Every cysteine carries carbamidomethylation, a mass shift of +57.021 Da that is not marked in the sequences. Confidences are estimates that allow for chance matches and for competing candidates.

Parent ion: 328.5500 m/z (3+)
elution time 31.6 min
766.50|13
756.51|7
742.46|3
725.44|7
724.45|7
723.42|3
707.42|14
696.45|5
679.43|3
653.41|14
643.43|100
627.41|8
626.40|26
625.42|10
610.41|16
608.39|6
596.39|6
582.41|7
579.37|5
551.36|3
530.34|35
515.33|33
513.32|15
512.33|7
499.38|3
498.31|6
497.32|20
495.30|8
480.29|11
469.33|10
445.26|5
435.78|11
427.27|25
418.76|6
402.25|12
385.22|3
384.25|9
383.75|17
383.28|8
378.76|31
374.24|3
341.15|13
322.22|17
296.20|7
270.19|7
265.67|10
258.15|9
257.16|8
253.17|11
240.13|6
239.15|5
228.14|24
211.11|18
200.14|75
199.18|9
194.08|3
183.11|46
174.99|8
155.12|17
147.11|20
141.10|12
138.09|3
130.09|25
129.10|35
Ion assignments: y1+ 147.11; y2++ 138.09; y3+ 374.24; y4+ 530.34; y4++ 265.67; y5+ 643.43; y5++ 322.22; y6+ 756.51; y6++ 378.76; y7++ 435.78; b2+ 228.14; b5+ 610.41; y1-H2O+ 129.10; y1-NH3+ 130.09; y2-NH3+ 258.15; y4-H2O+ 512.33; y4-NH3+ 513.32; y4-NH3++ 257.16; y5-NH3+ 626.40; y7-NH3++ 427.27; b2-NH3+ 211.11; a2+ 200.14; a5+ 582.41; internal-LR 270.19; internal-LLR 383.28; internal-NLLR 497.32
Candidate: INLLRVQK 99%
Elemental formula: C44H82N14O11
Precursor error: -0.6 ppm
Observed mass: 982.628 Da
Residues whose order the peaks leave open: none

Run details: The origin of the sample is Homo sapiens. Fragmentation was done with HCD.